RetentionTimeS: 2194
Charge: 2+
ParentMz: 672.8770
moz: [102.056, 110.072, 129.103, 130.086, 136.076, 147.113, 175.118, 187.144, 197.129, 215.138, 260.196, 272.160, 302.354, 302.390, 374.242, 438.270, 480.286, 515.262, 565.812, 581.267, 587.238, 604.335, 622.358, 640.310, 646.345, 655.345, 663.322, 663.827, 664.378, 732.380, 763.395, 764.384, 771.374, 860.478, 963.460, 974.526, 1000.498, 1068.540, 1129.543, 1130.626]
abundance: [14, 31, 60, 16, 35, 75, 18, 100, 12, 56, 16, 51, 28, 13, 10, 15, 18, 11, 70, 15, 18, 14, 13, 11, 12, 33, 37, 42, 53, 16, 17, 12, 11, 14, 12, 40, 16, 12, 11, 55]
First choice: TLGVNKQTENLK
How sure: 0.99
Next best: -
Chemical formula: C57H101N17O20
Error: -1.1 ppm
Cleavages seen: 10 of 11
Protein match: Protein FAM83B (FAM83B, Q5T0W9)
Location: 641-652
Species: Homo sapiens
What each peak is: 147.113 is y(1) | 260.196 is y(2) | 374.242 is y(3) | 604.335 is y(5) | 732.380 is y(6) | 860.478 is y(7) | 974.526 is y(8) | 1130.626 is y(10) | 565.812 is y(10)++ | 622.358 is y(11)++ | 215.138 is b(2) | 272.160 is b(3) | 129.103 is y(1)-H2O | 130.086 is y(1)-NH3 | 197.129 is b(2)-H2O | 1068.540 is b(10)-NH3 | 187.144 is a(2) | 102.056 is Imm-E

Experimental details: The sample originates from Homo sapiens. Recorded for this sample: material: cultured breast cancer cells. Cleavage enzyme: trypsin. The fragmentation method was HCD.